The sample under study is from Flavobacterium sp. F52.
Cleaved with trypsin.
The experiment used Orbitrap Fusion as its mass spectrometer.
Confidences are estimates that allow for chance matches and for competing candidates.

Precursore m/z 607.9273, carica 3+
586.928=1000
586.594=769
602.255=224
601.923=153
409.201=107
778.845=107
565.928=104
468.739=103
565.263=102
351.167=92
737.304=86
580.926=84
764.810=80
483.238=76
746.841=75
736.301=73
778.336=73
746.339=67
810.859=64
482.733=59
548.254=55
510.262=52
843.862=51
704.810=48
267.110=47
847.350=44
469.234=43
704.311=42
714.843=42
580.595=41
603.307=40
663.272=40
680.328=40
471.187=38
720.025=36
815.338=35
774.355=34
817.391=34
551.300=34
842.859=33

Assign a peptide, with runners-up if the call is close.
{"HELKGDHFMM[+15.9949]NDGM[+15.9949]K": "85%", "HELKGDHFM[+15.9949]MNDGM[+15.9949]K": "10%"}

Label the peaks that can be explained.
y3 +GM[+15.9949]K at 351.167, y13²⁺ at 778.336, y14²⁺ +E at 842.859, b2 +HE at 267.110, b6 at 680.328, b7 +H at 817.391, b7²⁺ at 409.201, b8²⁺ +F at 482.733, b9²⁺ +M at 548.254, b12²⁺ +M[+15.9949]ND at 736.301, b13²⁺ +G at 764.810, y6-CH4SO at 663.272, y13-CH4SO²⁺ at 746.339, y14-CH4SO²⁺ at 810.859, precursor-CH4SO³⁺ at 586.594, precursor-H2O³⁺ at 601.923, precursor-NH3³⁺ at 602.255, precursor-CH4SO³⁺ isotope at 586.928, y13-CH4SO²⁺ isotope at 746.841, y13²⁺ isotope at 778.845